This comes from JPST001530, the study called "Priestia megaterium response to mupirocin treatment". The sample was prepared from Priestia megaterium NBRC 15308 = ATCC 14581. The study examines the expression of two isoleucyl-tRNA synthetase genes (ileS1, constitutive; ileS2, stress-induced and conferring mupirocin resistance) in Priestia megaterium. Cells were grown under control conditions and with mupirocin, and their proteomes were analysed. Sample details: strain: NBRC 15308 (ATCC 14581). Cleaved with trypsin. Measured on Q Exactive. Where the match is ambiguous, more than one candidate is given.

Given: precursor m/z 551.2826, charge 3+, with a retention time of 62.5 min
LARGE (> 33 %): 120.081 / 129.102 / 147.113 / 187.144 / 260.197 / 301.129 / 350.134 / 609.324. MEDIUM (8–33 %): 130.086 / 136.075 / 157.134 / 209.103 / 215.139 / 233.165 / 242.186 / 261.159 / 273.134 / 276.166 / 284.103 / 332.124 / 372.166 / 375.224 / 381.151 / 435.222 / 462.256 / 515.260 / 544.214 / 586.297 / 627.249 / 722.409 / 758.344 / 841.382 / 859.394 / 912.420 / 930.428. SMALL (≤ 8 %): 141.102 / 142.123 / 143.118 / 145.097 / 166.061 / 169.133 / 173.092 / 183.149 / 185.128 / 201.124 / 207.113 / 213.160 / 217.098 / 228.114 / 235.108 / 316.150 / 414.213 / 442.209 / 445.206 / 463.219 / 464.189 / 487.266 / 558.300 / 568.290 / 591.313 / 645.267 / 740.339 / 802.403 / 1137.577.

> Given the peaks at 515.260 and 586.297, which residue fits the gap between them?
Taking the difference yields 71.037, in agreement with alanine (A), residue mass 71.037.

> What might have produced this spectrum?
* TIYHAGDTALFSDLK	99%

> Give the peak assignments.
120.081 imm. F, 129.102 y1-H2O, 130.086 y1-NH3, 136.075 imm. Y, 145.097 internal TA-CO, 147.113 y1, 157.134 internal AL-CO, 173.092 internal TA, 185.128 internal AL, 187.144 a2, 207.113 internal FS-CO, 209.103 internal HA, 215.139 b2, 217.098 internal FS-H2O, 233.165 internal LF-CO, 235.108 internal FS, 242.186 y2-H2O, 260.197 y2, 261.159 internal LF, 273.134 internal YH-CO, 301.129 internal YH, 316.150 internal SDL, 332.124 internal FSD-H2O, 350.134 internal FSD, 372.166 internal YHA, 375.224 y3, 381.151 internal HAGD, 414.213 internal IYH, 462.256 y4, 463.219 internal LFSD, 487.266 a4, 515.260 b4, 558.300 a5, 568.290 b5-H2O, 586.297 b5, 591.313 y5-H2O, 609.324 y5, 722.409 y6, 740.339 b7-H2O, 758.344 b7, 841.382 b8-H2O, 859.394 b8, 912.420 b9-H2O, 930.428 b9, 1137.577 y11

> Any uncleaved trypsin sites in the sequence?
It has none.

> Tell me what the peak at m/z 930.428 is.
The ion b9 gives the peak at m/z 930.428; it corresponds to the first 9 residues (TIYHAGDTA), charge 1+.